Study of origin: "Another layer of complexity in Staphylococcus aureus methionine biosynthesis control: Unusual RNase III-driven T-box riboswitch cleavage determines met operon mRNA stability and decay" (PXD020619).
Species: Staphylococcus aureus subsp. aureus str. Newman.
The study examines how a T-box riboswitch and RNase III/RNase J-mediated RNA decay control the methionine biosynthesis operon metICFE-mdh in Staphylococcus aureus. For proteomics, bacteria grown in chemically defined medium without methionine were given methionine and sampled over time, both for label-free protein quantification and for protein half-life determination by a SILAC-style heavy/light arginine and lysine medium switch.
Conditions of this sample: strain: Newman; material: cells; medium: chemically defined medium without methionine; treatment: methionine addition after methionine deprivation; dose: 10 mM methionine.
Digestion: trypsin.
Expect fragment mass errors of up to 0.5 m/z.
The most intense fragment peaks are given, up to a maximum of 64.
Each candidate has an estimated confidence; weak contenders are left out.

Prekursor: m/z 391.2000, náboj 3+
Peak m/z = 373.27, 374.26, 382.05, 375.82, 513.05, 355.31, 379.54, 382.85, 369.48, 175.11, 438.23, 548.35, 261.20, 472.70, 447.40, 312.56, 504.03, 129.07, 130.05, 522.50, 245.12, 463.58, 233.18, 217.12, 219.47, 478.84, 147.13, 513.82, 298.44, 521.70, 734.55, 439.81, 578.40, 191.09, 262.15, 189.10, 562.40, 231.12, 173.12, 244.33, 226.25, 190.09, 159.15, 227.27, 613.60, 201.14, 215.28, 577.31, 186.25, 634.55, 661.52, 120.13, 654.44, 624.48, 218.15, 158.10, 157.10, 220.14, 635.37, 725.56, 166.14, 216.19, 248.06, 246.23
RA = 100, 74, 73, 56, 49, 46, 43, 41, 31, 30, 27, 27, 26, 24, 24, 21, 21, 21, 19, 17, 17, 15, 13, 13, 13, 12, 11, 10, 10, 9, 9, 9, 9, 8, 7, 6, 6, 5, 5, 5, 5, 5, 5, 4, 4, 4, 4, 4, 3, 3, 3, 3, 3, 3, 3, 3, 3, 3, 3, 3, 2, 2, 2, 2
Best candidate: GKHDWTQTAK
How sure: 95%
Molecular formula: C51H78N16O16
Calculated mass: 1170.5782 Da
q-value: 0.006
Source protein: Uncharacterized protein (NWMN_1244, A0A0H3K8I0)
Residues: 95-104
Protein's organism: Staphylococcus aureus
Ion assignments: 513.05 is b9²⁺ | 438.23 is b4 | 548.35 is y5 | 447.40 is y4 | 312.56 is b5²⁺ | 129.07 is y1-H2O | 147.13 is y1 | 734.55 is y6 | 159.15 is immonium W | 201.14 is y2-NH3 | 186.25 is b2 | 624.48 is b5 | 158.10 is a2 | 725.56 is b6